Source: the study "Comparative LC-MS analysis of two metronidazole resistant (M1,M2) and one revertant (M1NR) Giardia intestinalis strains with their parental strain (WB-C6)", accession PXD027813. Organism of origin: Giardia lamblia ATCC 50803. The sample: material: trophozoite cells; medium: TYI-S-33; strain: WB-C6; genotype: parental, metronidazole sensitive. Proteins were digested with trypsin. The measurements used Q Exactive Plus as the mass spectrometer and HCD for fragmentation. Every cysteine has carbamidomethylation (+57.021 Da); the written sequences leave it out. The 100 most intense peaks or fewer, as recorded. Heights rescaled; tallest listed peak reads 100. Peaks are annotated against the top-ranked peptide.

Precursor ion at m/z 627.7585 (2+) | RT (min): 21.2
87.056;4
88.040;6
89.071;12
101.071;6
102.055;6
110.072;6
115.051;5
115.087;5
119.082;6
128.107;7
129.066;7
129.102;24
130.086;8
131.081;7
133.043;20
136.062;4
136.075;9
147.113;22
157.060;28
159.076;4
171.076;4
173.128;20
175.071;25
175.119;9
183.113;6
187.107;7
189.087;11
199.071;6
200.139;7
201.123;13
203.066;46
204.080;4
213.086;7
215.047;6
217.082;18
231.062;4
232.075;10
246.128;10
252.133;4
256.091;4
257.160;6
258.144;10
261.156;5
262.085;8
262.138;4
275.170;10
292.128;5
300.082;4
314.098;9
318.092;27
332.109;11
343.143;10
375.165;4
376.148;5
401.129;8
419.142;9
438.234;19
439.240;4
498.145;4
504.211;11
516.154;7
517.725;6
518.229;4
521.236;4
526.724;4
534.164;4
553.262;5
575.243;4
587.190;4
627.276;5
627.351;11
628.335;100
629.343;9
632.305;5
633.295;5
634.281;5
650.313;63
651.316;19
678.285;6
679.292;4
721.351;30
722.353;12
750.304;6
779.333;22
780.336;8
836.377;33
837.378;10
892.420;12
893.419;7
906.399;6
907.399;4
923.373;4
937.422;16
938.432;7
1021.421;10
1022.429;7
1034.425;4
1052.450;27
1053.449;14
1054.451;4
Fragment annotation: y1+ 147.113 | y2+ 275.170 | y3+ 438.234 | y4+ 553.262 | y5+ 650.313 | y6+ 721.351 | y7+ 836.377 | y8+ 937.422 | y9+ 1052.450 | y9++ 526.724 | b2+ 203.066 | b3+ 318.092 | b4+ 419.142 | b5+ 534.164 | y1-H2O+ 129.102 | y1-NH3+ 130.086 | y2-H2O+ 257.160 | y2-NH3+ 258.144 | y5-H2O+ 632.305 | y9-H2O++ 517.725 | y10-H2O++ 575.243 | b3-H2O+ 300.082 | b4-H2O+ 401.129 | b5-H2O+ 516.154 | b6-H2O+ 587.190 | a2+ 175.071 | DT-CO internal 189.087 | DT-H2O internal 199.071 | PD internal 213.086 | DT internal 217.082 | DD internal 231.062 | YQ internal 292.128 | DDT-H2O internal 314.098 | DDT internal 332.109 | PDY internal 376.148 | PDYQ internal 504.211 | Imm-D 88.040 | Imm-Q 101.071 | Imm-Y 136.075 | y3+ isotope 439.240 | y9-H2O++ isotope 518.229 | y5+ isotope 651.316 | y6+ isotope 722.353 | y7+ isotope 837.378 | y8+ isotope 938.432 | y9+ isotope 1053.449 | y9+ 2nd isotope 1054.451
Interpretation: SDDTDAPDYQK [99%]
Molecular formula: C51H75N13O24 | Matched intensity: 55% | Cleavages seen: 9 of 10 | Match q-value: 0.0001 | Measured neutral mass: 1253.502 Da